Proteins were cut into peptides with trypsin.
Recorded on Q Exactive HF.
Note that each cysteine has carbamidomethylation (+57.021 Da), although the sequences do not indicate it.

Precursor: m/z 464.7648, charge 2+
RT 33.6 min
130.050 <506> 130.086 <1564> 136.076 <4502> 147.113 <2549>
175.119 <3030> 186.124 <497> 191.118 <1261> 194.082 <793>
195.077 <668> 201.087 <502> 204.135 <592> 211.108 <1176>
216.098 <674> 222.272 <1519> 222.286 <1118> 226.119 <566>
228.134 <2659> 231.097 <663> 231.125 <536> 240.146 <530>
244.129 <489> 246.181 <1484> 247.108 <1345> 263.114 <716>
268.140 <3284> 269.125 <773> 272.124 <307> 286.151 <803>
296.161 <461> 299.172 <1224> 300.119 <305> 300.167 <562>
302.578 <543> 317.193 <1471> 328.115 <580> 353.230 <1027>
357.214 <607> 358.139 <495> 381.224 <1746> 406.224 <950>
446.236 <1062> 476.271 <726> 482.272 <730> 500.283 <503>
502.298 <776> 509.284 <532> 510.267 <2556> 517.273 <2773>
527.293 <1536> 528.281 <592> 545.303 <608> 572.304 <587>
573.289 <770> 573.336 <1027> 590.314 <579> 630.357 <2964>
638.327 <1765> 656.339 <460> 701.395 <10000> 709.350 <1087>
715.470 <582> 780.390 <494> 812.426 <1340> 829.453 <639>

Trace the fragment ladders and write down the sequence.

Neutral mass 927.515 Da (precursor m/z 464.7648, 2+).

y ladder from the C-terminus, baseline water + proton = 19.018:
y1 175.119: +156.101 = R
y3 317.193: +142.074 = possibly A + A
y4 446.236: +129.043 = E
y5 517.273: +71.037 = A
y6 630.357: +113.084 = L/I
y7 701.395: +71.038 = A
y8 829.453: +128.058 = Q
Difference between MH+ and the last y ion: 99.07 = V

From a start of one proton (1.007), the b ions read from the N-terminal end:
b2 228.134: +227.127 = perhaps A + R, or L/I + N, or Q + V (order unknown)
b3 299.172: +71.038 = A

Sequence with mass gaps: VQALAE[142.074 Da]R. Mass does not tell L from I, so L stands for either.

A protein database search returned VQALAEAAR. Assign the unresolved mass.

Gap 142.074 -> AA (142.074)
Total: 927.514 Da calculated, 927.515 Da from the precursor.

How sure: 0.99
Interpreted peaks: 175.119 (y1); 317.193 (y3); 446.236 (y4); 517.273 (y5); 630.357 (y6); 701.395 (y7); 829.453 (y8); 228.134 (b2); 299.172 (b3); 300.167 (y3-17); 812.426 (y8-17); 406.224 (y8-18^2); 211.108 (b2-17); 272.124 (AEA internal)